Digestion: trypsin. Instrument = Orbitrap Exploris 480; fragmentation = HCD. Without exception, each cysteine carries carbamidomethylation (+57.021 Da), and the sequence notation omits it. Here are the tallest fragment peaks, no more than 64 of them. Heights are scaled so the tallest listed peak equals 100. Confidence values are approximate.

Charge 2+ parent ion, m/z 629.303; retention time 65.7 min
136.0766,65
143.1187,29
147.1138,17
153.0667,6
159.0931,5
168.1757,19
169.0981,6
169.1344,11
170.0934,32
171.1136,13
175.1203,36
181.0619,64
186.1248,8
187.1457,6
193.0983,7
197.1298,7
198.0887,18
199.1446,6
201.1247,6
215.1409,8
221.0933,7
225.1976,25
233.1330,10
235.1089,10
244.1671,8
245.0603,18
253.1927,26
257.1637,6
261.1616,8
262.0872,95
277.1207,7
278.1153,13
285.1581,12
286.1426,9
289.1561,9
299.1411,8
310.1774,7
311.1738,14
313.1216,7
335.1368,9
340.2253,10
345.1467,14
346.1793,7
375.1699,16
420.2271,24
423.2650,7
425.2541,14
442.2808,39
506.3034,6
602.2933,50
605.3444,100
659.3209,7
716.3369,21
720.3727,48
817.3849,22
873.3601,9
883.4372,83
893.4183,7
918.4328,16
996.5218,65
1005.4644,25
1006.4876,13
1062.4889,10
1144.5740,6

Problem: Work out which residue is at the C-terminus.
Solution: The residue is arginine (R).

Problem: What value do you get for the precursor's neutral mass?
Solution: First m/z − 1.00728, then × 2: 1256.591 Da.

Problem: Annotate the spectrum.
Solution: 175.1203: y1+, 442.2808: y4+, 605.3444: y5+, 720.3727: y6+, 883.4372: y7+, 996.5218: y8+, 262.0872: b2+, 375.1699: b3+, 257.1637: y2-NH3+, 425.2541: y4-NH3+, 198.0887: b2-CH4SO+, 245.0603: b2-NH3+, 311.1738: b3-CH4SO+, 143.1187: internal AV-CO, 169.0981: internal PA, 171.1136: internal AV, 136.0766: imm Y

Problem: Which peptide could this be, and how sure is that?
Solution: NM[+15.9949]LYDYPAVR
Confidence in the match: 99%
Could also be: none

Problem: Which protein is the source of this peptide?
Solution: Prolyl endopeptidase (A0A8R2LWT0), residues 59 to 68; number of other genes with the same peptide: 1.

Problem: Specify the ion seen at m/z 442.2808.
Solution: The m/z 442.2808 peak is y4+, meaning the last 4 residues (PAVR), charge 1+.

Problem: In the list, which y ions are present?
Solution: y1, y4, y5, y6, y7 and y8.

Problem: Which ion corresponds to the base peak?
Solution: m/z 605.3444 corresponds to y5+, i.e. the last 5 residues (YPAVR), charge 1+.